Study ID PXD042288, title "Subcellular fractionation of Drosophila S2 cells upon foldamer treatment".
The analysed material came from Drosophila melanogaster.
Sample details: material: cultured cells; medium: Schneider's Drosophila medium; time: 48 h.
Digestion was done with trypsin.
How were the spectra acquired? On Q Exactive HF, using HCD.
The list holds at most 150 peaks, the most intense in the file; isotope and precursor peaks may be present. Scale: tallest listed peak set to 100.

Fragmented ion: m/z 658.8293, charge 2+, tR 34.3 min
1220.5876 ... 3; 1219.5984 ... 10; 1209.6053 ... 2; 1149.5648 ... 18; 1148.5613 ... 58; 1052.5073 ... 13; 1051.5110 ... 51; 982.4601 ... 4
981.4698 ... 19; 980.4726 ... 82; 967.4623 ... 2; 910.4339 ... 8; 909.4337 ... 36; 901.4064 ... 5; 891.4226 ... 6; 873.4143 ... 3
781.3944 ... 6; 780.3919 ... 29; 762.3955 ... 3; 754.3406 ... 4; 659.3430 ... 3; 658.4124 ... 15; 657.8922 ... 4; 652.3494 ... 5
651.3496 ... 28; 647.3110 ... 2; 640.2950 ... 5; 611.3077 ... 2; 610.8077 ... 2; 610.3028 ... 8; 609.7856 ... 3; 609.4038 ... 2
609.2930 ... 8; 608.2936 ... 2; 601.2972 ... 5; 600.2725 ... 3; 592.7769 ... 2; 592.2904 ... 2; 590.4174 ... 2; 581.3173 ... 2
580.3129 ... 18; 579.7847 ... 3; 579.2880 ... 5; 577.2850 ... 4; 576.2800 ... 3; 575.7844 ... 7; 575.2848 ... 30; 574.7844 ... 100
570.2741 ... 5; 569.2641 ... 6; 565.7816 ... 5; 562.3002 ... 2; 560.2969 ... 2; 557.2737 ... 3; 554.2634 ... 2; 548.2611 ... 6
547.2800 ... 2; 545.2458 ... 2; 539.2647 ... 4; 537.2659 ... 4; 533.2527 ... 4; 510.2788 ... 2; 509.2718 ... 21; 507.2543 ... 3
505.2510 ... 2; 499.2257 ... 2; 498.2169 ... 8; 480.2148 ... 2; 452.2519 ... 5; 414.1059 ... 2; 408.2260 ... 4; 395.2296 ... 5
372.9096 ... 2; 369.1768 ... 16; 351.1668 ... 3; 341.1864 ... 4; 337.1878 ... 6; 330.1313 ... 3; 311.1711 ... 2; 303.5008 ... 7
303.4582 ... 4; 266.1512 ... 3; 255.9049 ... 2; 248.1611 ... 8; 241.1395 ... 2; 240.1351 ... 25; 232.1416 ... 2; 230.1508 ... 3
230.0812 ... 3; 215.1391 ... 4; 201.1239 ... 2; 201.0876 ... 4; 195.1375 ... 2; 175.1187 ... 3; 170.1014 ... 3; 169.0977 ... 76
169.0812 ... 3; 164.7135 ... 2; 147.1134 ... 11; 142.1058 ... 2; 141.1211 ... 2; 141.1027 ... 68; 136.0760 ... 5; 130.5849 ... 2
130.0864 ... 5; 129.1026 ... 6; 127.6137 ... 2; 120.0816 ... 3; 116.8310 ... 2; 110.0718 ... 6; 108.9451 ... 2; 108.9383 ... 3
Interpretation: PAPAAEEAAGGFTK, near certain, 99%
Modifications: none; Calculated mass: 1315.6408 Da; Precursor error: +2.4 ppm; Backbone bonds with an ion: 13 of 13; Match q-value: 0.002; Protein: La protein homolog (La, P40796); Residues: 36-49; Organism: Drosophila melanogaster; Termini: one end was not made by the enzyme
Ions assigned: 120.0816 immonium F; 129.1026 y(1)-H2O; 130.0864 y(1)-NH3; 141.1027 a(2); 142.1058 a(2) 13C; 147.1134 y(1); 169.0977 b(2); 170.1014 b(2) 13C; 201.0876 internal-AE; 230.1508 y(2)-H2O; 240.1351 internal-APA; 241.1395 internal-APA 13C; 248.1611 y(2); 266.1512 b(3); 311.1711 internal-APAA; 330.1313 internal-AEE; 337.1878 b(4); 369.1768 internal-PAAE; 395.2296 y(3); 408.2260 b(5); 452.2519 y(4); 509.2718 y(5); 510.2788 y(5) 13C; 537.2659 b(6); 562.3002 y(6)-H2O; 565.7816 y(12)-H2O++; 574.7844 y(12)++; 575.2848 y(12)++ 13C; 575.7844 y(12)++ 13C2; 580.3129 y(6); 581.3173 y(6) 13C; 601.2972 y(13)-H2O++; 651.3496 y(7); 652.3494 y(7) 13C; 780.3919 y(8); 781.3944 y(8) 13C; 891.4226 y(9)-H2O; 909.4337 y(9); 910.4339 y(9) 13C; 980.4726 y(10); 981.4698 y(10) 13C; 1051.5110 y(11); 1052.5073 y(11) 13C; 1148.5613 y(12); 1149.5648 y(12) 13C; 1219.5984 y(13)